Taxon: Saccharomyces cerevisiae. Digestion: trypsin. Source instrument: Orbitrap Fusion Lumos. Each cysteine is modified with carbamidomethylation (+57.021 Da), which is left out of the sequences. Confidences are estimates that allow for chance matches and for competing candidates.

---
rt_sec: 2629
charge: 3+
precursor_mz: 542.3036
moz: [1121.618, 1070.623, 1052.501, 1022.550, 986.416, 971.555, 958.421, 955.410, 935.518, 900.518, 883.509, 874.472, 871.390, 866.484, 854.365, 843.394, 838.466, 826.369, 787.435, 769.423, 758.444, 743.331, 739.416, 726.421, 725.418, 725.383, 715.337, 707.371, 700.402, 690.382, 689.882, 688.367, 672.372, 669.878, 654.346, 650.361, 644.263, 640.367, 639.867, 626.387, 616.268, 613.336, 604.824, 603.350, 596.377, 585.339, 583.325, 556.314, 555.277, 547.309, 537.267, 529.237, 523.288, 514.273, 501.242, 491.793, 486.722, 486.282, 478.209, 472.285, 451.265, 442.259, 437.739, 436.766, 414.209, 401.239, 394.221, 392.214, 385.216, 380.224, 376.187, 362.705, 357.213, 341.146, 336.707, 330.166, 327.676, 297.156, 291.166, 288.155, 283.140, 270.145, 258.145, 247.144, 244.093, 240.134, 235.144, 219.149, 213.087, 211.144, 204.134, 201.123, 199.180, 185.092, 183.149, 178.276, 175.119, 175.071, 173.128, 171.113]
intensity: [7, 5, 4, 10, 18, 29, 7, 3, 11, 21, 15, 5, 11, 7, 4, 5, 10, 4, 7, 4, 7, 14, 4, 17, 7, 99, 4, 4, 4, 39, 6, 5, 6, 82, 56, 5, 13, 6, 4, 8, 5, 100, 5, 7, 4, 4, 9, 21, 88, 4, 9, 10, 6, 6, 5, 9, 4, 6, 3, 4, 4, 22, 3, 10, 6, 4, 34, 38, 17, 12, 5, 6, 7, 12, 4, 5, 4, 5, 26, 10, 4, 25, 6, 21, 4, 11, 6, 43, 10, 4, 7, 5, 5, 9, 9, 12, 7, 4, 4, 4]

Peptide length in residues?
15 residues.

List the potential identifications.
FVEKVSPIAVYTSGK, probability 99%

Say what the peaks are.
{"AV internal": 171.113, "PI-CO internal": 183.149, "SP internal": 185.092, "y2": 204.134, "PI internal": 211.144, "a2": 219.149, "EK-H2O internal": 240.134, "b2": 247.144, "EK internal": 258.145, "y3": 291.166, "y6 2+": 327.676, "VEK internal": 357.213, "b3": 376.187, "b7-H2O 2+": 385.216, "y4": 392.214, "b7 2+": 394.221, "b9 2+": 486.282, "y5-H2O": 537.267, "y5": 555.277, "b5-H2O": 585.339, "b5": 603.350, "y6": 654.346, "b6-H2O": 672.372, "y13 2+": 689.882, "b6": 690.382, "y7-H2O": 707.371, "y7": 725.383, "y14 2+": 739.416, "b7-H2O": 769.423, "b7": 787.435, "y8": 838.466, "b8": 900.518, "y9": 935.518, "b9": 971.555, "y10": 1022.550, "b10": 1070.623, "y11": 1121.618}